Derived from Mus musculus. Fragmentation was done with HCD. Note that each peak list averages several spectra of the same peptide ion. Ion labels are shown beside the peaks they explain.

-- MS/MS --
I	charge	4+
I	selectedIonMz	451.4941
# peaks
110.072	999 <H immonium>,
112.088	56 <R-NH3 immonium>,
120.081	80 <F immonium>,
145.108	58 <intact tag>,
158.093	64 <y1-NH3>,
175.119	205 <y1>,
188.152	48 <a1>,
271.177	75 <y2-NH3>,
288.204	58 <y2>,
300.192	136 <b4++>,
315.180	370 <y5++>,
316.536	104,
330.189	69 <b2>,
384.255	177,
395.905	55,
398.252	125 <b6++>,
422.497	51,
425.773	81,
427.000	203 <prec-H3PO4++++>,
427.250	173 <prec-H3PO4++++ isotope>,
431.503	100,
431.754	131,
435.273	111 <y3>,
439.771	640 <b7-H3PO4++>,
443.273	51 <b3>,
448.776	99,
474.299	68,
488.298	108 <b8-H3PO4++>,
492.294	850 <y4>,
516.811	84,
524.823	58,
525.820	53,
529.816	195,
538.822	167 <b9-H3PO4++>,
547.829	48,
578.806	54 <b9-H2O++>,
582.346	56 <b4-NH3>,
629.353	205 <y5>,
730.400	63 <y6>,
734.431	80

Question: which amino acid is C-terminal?
Arginine, R.

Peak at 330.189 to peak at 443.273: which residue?
Gap 113.084: leucine or isoleucine (L/I), residue mass 113.084.

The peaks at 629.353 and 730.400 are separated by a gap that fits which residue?
gap=101.047; residue=threonine (T); residue mass=101.048

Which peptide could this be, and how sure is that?
1. (itraq4)-ANLRPVT(ph)PTHGFLR	99%